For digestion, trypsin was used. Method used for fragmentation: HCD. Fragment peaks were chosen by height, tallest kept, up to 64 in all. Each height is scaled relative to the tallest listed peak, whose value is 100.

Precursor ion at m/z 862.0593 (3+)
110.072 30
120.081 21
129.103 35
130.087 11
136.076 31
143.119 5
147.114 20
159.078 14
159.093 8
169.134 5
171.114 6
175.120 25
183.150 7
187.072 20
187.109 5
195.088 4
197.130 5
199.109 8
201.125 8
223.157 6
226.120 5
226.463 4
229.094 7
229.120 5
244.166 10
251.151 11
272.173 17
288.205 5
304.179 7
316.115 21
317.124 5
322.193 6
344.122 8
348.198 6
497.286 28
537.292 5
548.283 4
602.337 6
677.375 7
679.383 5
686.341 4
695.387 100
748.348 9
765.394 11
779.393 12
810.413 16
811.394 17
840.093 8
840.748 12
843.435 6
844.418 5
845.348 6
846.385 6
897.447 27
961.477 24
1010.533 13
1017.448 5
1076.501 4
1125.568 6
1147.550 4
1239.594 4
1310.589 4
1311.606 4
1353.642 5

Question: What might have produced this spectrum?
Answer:
1. DAEMSNQQLDVNNDLSDPTPQPR, probability 99%

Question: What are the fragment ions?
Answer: 175.120 = y1 +R, 272.173 = y2 +P, 497.286 = y4 +PQ, 695.387 = y6 +PT, 348.198 = y6²⁺, 810.413 = y7 +D, 897.447 = y8 +S, 1010.533 = y9 +L, 1125.568 = y10 +D, 1239.594 = y11 +N, 1353.642 = y12 +N, 187.072 = b2 +DA, 316.115 = b3 +E, 677.375 = y6-H2O, 159.078 = a2, 171.114 = PT-CO internal, 199.109 = PT internal, 201.125 = LS internal, 226.120 = PQ internal, 229.094 = NN internal, 229.120 = LD internal, 344.122 = NND internal

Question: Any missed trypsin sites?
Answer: Missed sites: 0.

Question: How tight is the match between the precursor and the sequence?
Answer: The calculated value is m/z 862.0575, and the resulting error is +2.1 ppm.